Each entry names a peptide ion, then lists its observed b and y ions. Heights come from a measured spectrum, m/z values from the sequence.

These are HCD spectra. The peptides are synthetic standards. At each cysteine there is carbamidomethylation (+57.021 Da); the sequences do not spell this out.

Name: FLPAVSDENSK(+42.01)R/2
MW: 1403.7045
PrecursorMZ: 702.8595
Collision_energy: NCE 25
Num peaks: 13
261.160 6 b2
429.250 2 b4
488.738 1 y8^2
528.318 3 b5
546.299 1 y4
572.783 100 y10^2
629.325 2 y11^2
675.342 3 y5
790.369 3 y6
877.401 14 y7
976.469 8 y8
1047.506 3 y9
1144.559 14 y10

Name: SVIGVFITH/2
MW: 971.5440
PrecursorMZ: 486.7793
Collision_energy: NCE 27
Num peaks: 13
156.077 18 y1
187.108 77 b2
257.124 32 y2
300.192 11 b3
308.676 5 y5^2
357.213 10 b4
370.208 13 y3
393.729 34 y7^2
456.282 2 b5
517.277 41 y4
616.345 19 y5
673.367 100 y6
786.451 87 y7

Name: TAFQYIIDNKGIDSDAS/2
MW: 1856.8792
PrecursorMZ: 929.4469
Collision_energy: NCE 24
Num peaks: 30
106.050 2 y1
173.092 21 b2
177.087 9 y2
292.114 6 y3
320.160 26 b3
379.146 11 y4
448.219 46 b4
494.173 22 y5
607.257 5 y6
611.282 73 b5
664.278 9 y7
724.366 67 b6
740.378 18 b13^2
769.870 13 y14^2
783.894 6 b14^2
837.451 32 b7
841.407 46 b15^2
843.404 24 y15^2
876.926 77 b16^2
906.416 36 y9
952.477 11 b8
1021.443 81 y10
1134.527 100 y11
1194.615 7 b10
1247.611 70 y12
1364.721 35 b12
1410.675 39 y13
1479.748 10 b13
1538.733 7 y14
1566.780 5 b14

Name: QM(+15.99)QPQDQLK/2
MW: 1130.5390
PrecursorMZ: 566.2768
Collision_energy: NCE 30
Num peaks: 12
147.113 14 y1
260.197 9 y2
276.101 28 b2
364.701 16 y6^2
388.255 9 y3
404.160 6 b3
501.213 3 b4
502.247 5 y8^2
503.282 16 y4
631.341 8 y5
728.394 100 y6
856.452 14 y7

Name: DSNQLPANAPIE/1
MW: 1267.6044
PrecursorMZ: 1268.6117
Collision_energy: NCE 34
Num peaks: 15
203.066 6 b2
261.145 6 y2
317.109 12 b3
358.197 100 y3
429.234 25 y4
445.168 75 b4
543.277 4 y5
558.252 47 b5
614.314 2 y6
655.305 3 b6
711.367 85 y7
726.342 4 b7
824.451 6 y8
840.385 3 b8
911.422 19 b9